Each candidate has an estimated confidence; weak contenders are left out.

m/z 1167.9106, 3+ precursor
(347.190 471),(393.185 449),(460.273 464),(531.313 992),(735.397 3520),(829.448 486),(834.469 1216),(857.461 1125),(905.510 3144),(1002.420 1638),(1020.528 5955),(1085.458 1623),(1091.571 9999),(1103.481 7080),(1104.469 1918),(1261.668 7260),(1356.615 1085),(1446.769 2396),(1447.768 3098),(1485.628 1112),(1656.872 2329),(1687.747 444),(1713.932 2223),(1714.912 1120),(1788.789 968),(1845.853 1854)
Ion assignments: 347.190 is y3, 393.185 is b4, 460.273 is y4, 531.313 is y5, 735.397 is y7, 834.469 is y8, 857.461 is y18 2+, 905.510 is y9, 1002.420 is b9, 1020.528 is y10, 1085.458 is b10-H2O, 1091.571 is y11, 1103.481 is b10, 1261.668 is y13, 1356.615 is b13, 1446.769 is y15, 1447.768 is y15 M+1, 1485.628 is b14, 1656.872 is y17, 1687.747 is b16, 1713.932 is y18, 1788.789 is b17, 1845.853 is b18
Candidate: TPGHPEYGYTPGVETTTGPLGQGIAN(+0.98)AVGFALAEK 99%
Calculated monoisotopic mass: 3500.7100 Da
Error: -0.0 ppm
Backbone bonds with an ion: 18 of 34
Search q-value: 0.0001
Protein match: Transketolase (tktA, Q88D62)
Position in protein: 97-131
Organism: Pseudomonas putida
Precursor neutral mass: 3500.710 Da

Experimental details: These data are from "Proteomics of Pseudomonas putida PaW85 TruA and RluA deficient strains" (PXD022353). The sample originates from Pseudomonas putida KT2440. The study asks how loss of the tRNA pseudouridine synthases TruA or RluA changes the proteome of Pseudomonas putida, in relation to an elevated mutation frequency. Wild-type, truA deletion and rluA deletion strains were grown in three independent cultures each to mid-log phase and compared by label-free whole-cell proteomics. Recorded for this sample: strain: PaW85 (KT2440 isogenic); material: whole cells; genotype: truA deletion; medium: M9 glucose + casamino acids; time: mid-log phase. Proteins were digested with trypsin. Instrument: LTQ Orbitrap XL.